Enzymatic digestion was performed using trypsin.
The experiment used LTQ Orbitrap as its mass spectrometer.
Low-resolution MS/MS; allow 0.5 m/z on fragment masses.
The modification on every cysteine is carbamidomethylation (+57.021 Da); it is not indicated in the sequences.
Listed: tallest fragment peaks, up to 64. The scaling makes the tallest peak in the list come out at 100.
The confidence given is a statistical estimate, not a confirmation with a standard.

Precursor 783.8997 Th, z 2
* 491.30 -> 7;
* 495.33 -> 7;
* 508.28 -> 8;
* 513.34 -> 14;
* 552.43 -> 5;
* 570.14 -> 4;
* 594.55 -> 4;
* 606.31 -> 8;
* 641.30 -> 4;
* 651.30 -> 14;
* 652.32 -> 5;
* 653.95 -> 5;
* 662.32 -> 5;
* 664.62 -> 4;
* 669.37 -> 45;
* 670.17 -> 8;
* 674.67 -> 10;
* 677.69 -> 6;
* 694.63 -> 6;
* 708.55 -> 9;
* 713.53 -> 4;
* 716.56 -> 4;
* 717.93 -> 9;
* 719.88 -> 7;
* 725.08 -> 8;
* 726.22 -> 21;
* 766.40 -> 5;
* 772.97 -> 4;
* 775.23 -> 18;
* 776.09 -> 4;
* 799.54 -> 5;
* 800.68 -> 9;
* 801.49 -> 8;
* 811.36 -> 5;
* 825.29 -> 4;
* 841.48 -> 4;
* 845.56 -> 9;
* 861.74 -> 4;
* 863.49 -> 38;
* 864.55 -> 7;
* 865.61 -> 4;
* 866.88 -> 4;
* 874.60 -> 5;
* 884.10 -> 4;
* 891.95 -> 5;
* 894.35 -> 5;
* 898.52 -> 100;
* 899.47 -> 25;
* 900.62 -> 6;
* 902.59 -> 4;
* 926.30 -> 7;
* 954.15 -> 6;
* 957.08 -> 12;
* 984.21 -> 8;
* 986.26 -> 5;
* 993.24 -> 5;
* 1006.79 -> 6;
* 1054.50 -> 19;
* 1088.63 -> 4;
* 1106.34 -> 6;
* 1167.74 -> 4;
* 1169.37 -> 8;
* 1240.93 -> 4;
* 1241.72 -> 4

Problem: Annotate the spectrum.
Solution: 898.52 is y(7)+ | 1054.50 is y(9)+ +GV | 1169.37 is y(10)+ +D | 513.34 is b(6)+ | 669.37 is b(8)+ +GV | 766.40 is b(9)+ +P | 800.68 is y(7)-H3PO4+ | 495.33 is b(6)-H2O+ | 552.43 is b(7)-H2O+ | 651.30 is b(8)-H2O+ | 1088.63 is b(12)-H2O+ | 775.23 is p-H2O++ | 652.32 is b(8)-H2O+ 13C | 670.17 is b(8)+ 13C

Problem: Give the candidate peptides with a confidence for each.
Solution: VGVAADGVPQVLS[Phospho]FK, 0.99